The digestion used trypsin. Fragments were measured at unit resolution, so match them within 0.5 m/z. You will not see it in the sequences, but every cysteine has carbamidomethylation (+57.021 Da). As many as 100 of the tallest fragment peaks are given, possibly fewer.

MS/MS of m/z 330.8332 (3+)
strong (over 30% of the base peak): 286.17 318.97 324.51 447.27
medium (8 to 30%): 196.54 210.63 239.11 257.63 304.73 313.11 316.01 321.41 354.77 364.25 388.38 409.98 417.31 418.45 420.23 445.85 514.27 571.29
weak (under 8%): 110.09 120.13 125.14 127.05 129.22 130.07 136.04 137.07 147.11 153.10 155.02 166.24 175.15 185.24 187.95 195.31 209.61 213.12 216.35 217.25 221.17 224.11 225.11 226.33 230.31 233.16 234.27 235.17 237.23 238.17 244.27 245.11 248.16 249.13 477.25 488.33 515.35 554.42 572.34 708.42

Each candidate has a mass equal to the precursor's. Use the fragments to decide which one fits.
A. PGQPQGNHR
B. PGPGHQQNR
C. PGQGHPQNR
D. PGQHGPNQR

D, which is PGQHGPNQR.

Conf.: high
Assignments:
y8++: 447.27
y5++: 286.17
p-H2O+++: 324.51
y4++: 257.63
b4++: 210.63
y4: 514.27
y6++: 354.77
b5++: 239.11
y5: 571.29
y3: 417.31
b4: 420.23
b5: 477.25
b2: 155.02
imm. H: 110.09
a2: 127.05
y1: 175.15
y4 M+1: 515.35
y5 M+1: 572.34
y6: 708.42